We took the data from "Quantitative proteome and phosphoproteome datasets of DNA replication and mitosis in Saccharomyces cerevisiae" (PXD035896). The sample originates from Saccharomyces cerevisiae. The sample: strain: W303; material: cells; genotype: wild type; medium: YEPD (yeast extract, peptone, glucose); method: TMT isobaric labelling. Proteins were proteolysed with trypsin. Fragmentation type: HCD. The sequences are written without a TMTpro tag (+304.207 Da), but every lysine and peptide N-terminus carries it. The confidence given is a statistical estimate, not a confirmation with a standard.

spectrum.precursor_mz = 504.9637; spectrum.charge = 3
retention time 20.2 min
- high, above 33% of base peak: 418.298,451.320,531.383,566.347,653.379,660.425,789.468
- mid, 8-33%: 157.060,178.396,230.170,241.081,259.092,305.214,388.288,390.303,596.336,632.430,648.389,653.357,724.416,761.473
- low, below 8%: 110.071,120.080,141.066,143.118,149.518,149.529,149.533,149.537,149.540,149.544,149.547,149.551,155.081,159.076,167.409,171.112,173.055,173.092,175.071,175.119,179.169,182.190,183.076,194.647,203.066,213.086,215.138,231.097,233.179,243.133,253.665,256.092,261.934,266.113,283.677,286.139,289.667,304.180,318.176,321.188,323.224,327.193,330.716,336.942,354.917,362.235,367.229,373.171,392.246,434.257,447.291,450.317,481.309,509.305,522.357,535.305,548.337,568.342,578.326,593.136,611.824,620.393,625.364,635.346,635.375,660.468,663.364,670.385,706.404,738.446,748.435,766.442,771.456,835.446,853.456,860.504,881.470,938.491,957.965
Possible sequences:
1. LIEEASDK, 99%
Molecular formula: C54[13C]14H115N11[15N]4O22
Cleavages seen: 7 of 7
From protein: rRNA-processing protein EBP2 (EBP2, P36049)
Location: 292-299
Protein's organism: Saccharomyces cerevisiae
Matched peaks: AS-H2O internal 141.066, AS internal 159.076, SD-CO internal 175.071, SD internal 203.066, IE-CO internal 215.138, EE-CO internal 231.097, EE-H2O internal 241.081, IE internal 243.133, EE internal 259.092, y2^2 283.677, whole tag 305.214, y3^2 327.193, a1 390.303, b1 418.298, y1 451.320, b2 531.383, y2-H2O 548.337, y2 566.347, a3 632.430, y3-H2O 635.375, y3 653.379, b3 660.425, y4-H2O 706.404, y4 724.416, a4 761.473, b4-H2O 771.456, b4 789.468, y5-H2O 835.446, y5 853.456, b5 860.504